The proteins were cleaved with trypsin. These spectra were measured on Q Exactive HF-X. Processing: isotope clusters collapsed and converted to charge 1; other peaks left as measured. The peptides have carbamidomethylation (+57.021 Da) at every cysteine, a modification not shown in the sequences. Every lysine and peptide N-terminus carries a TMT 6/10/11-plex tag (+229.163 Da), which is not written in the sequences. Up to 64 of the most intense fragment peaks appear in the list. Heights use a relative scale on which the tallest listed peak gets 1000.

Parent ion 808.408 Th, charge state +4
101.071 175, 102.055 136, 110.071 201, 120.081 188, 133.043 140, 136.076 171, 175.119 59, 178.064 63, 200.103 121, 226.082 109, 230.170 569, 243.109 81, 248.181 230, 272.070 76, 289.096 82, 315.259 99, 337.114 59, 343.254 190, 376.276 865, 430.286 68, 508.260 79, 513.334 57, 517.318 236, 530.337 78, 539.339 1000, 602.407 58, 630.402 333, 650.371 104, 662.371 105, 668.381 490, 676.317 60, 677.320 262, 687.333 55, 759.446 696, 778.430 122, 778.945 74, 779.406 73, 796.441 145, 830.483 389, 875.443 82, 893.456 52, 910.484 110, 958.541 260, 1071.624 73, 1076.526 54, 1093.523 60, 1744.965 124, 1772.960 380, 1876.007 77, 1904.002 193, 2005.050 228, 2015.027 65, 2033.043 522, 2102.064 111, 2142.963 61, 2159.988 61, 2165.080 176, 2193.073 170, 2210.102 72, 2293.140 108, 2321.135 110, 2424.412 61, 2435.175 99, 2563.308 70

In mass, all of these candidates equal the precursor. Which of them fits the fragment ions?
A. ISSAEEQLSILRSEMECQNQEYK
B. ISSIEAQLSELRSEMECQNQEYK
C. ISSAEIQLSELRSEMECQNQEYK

Answer: B
In terms of matched b and y ions, the counts are 15 for A, 21 for B and 19 for C.

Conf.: very strong
Fragment ions: imm Q at 101.071; imm E at 102.055; imm C(cam) at 133.043; imm Y at 136.076; internal-AQ at 200.103; intact tag at 230.170; internal-QN at 243.109; internal-CQ at 289.096; a1 at 315.259; b1 at 343.254; y1 at 376.276; b2 at 430.286; b3 at 517.318; y2 at 539.339; a4 at 602.407; b4 at 630.402; y3-H2O at 650.371; y3 at 668.381; b5 at 759.446; y4-H2O at 778.430; b12++ at 778.945; y4-NH3 at 779.406; y4 at 796.441; b6 at 830.483; y5-NH3 at 893.456; y5 at 910.484; b7 at 958.541; b8 at 1071.624; a14 at 1744.965; b14 at 1772.960; a15 at 1876.007; b15 at 1904.002; a16 at 2005.050; b16-H2O at 2015.027; b16 at 2033.043; y15-NH3 at 2142.963; y15 at 2159.988; a17 at 2165.080; b17 at 2193.073; a18 at 2293.140; b18 at 2321.135; b19 at 2435.175